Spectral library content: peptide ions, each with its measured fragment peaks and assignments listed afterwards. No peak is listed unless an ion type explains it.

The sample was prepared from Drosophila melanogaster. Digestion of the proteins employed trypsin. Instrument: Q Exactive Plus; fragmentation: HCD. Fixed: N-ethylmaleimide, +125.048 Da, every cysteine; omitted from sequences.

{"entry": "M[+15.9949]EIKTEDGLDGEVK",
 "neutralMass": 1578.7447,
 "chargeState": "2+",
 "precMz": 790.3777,
 "ms2": [[129.103, 42, "y1-H2O"], [130.086, 13, "y1-NH3"], [147.113, 28, "y1"], [246.182, 32, "y2"], [277.086, 21, "b2"], [359.193, 16, "y7 2+"], [390.169, 37, "b3"], [432.246, 21, "y4"], [574.764, 8, "b10 2+"], [595.799, 7, "y11 2+"], [652.342, 20, "y12 2+"], [667.796, 11, "b12 2+"], [717.378, 14, "y7"], [758.381, 100, "p-CH4SO 2+"], [781.376, 19, "p-H2O 2+"], [832.409, 14, "y8"], [863.388, 8, "b7"], [961.453, 17, "y9"], [1044.490, 8, "y10-H2O"], [1062.492, 45, "y10"], [1148.518, 9, "b10"], [1190.595, 31, "y11"], [1270.588, 8, "b12-CH4SO"], [1334.589, 11, "b12"], [1433.639, 8, "b13"]]}
Estimated confidence: 0.99

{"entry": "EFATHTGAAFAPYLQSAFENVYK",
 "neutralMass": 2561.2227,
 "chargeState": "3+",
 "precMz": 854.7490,
 "ms2": [[219.113, 5, "int. FA"], [233.129, 45, "int. PY-CO"], [242.150, 7, "int. LQ"], [249.123, 4, "a2"], [261.124, 38, "int. PY"], [310.176, 18, "y2"], [332.161, 6, "int. APY"], [374.208, 16, "int. PYL"], [391.162, 4, "int. FEN"], [409.244, 6, "y3"], [502.267, 17, "int. PYLQ"], [517.241, 8, "b10 2+"], [523.288, 17, "y4"], [534.262, 8, "y9-H2O 2+"], [543.757, 4, "b11-H2O 2+"], [552.760, 13, "b11 2+"], [568.250, 4, "b5-H2O"], [586.263, 6, "b5"], [601.286, 13, "b12 2+"], [652.330, 12, "y5"], [682.815, 8, "b13 2+"], [687.308, 7, "b6"], [720.863, 4, "y12-H2O 2+"], [721.361, 5, "y12-NH3 2+"], [729.867, 35, "y12 2+"], [765.382, 5, "y13 2+"], [797.357, 8, "b8-H2O"], [799.400, 34, "y6"], [815.368, 14, "b8"], [868.395, 17, "b9-H2O"], [870.436, 31, "y7"], [886.405, 36, "b9"], [957.468, 68, "y8"], [1005.474, 6, "a10"], [1015.462, 12, "b10-H2O"], [1033.474, 39, "b10"], [1067.521, 8, "y9-H2O"], [1068.501, 24, "y9-NH3"], [1076.512, 7, "a11"], [1085.527, 45, "y9"], [1104.511, 100, "b11"], [1198.612, 27, "y10"], [1361.676, 10, "y11"], [1364.628, 19, "b13"], [1458.728, 29, "y12"], [1477.713, 9, "b14"]]}
Estimated confidence: 0.99

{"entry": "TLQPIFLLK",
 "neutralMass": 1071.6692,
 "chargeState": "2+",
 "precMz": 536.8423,
 "ms2": [[84.045, 20, "imm Q-NH3"], [84.081, 15, "imm K-NH3"], [86.097, 100, "imm L/I"], [101.071, 43, "imm Q"], [120.081, 95, "imm F"], [129.103, 26, "y1-H2O"], [130.087, 10, "y1-NH3"], [147.113, 19, "y1"], [187.144, 58, "a2"], [215.139, 22, "b2"], [358.212, 8, "int. PIF"], [373.282, 5, "y3"], [471.297, 8, "int. PIFL"], [520.350, 9, "y4"], [730.487, 28, "y6"], [841.518, 12, "y7-NH3"], [858.545, 5, "y7"]]}
Estimated confidence: 0.99

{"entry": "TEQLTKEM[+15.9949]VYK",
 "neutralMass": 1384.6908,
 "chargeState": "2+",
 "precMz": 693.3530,
 "ms2": [[101.072, 38, "imm Q"], [129.103, 36, "y1-H2O"], [130.086, 19, "y1-NH3"], [136.076, 17, "imm Y"], [147.113, 28, "y1"], [203.103, 29, "a2"], [231.098, 28, "b2"], [310.175, 20, "y2"], [359.156, 31, "b3"], [546.308, 16, "y9-CH4SO 2+"], [556.280, 10, "y4"], [569.302, 16, "y9-H2O 2+"], [569.793, 15, "y9-NH3 2+"], [578.310, 27, "y9 2+"], [661.354, 100, "p-CH4SO 2+"], [684.348, 32, "p-H2O 2+"], [685.326, 10, "y5"], [850.470, 9, "y7-CH4SO"], [914.466, 39, "y7"], [1027.546, 10, "y8"], [1155.610, 16, "y9"]]}
Estimated confidence: 0.99

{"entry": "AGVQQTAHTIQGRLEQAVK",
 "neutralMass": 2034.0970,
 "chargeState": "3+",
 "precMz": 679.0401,
 "ms2": [[147.113, 34, "y1"], [157.097, 10, "int. GV"], [228.134, 50, "b3"], [356.193, 22, "b4"], [445.277, 10, "y4"], [603.330, 36, "y16 3+"], [621.864, 20, "y11 2+"], [636.354, 23, "y17 3+"], [655.362, 28, "y18 3+"], [673.040, 31, "p-H2O 3+"], [673.368, 45, "p-NH3 3+"], [690.392, 38, "y12 2+"], [725.911, 44, "y13 2+"], [776.434, 100, "y14 2+"], [831.456, 29, "y15-H2O 2+"], [831.951, 60, "y15-NH3 2+"], [840.463, 79, "y15 2+"], [859.951, 19, "b16 2+"], [895.471, 58, "b17 2+"], [895.977, 79, "y16-NH3 2+"], [904.493, 61, "y16 2+"], [936.497, 13, "b18-NH3 2+"], [945.007, 28, "b18 2+"], [1028.588, 10, "y9"]]}
Estimated confidence: 0.99